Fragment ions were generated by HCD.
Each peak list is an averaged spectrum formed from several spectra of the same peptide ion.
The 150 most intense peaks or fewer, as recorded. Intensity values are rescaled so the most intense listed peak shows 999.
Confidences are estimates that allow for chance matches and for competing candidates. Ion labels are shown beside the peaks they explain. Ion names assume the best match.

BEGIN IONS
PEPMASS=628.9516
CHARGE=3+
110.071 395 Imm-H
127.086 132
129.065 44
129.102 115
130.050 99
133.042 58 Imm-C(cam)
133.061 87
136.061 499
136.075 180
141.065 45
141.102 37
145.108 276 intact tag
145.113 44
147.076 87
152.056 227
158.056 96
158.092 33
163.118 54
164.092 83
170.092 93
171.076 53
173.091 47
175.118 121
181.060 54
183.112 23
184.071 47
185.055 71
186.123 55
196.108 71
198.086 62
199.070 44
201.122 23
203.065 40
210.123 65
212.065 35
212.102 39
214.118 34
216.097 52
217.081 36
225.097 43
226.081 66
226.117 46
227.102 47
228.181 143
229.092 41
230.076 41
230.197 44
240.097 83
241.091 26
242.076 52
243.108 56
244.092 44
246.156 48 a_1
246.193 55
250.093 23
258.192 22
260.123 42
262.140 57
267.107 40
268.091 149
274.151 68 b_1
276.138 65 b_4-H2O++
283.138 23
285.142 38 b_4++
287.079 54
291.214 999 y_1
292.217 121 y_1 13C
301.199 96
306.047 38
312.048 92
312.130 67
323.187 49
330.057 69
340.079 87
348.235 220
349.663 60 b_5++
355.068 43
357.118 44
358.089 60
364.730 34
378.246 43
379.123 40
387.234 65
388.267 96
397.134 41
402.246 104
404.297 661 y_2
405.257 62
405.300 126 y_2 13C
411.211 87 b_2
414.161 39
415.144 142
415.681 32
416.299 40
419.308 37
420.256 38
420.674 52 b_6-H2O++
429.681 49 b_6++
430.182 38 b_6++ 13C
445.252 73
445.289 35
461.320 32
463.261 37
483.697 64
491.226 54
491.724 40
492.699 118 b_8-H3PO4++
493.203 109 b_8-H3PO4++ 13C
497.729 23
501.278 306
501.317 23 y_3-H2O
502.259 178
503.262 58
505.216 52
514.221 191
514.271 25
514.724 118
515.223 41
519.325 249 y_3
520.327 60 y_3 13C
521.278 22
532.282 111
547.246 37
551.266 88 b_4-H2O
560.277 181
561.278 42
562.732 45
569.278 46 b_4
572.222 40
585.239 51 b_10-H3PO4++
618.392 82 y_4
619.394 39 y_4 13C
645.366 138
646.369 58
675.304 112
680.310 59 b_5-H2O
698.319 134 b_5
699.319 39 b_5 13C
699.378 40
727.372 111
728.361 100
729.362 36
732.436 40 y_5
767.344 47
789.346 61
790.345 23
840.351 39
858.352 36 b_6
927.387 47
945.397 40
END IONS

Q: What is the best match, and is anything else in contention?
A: [iTRAQ4plex]-EHGTEC[Carbamidomethyl]GS[Phospho]ANVDIK[iTRAQ4plex] (confidence 98%)

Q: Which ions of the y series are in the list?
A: y1, y2, y3, y4 and y5.

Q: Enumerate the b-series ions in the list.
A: b1, b2, b4, b5 and b6.

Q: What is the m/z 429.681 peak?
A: The peak at m/z 429.681 comes from b_6++, that is, the first 6 residues (EHGTEC), charge 2+.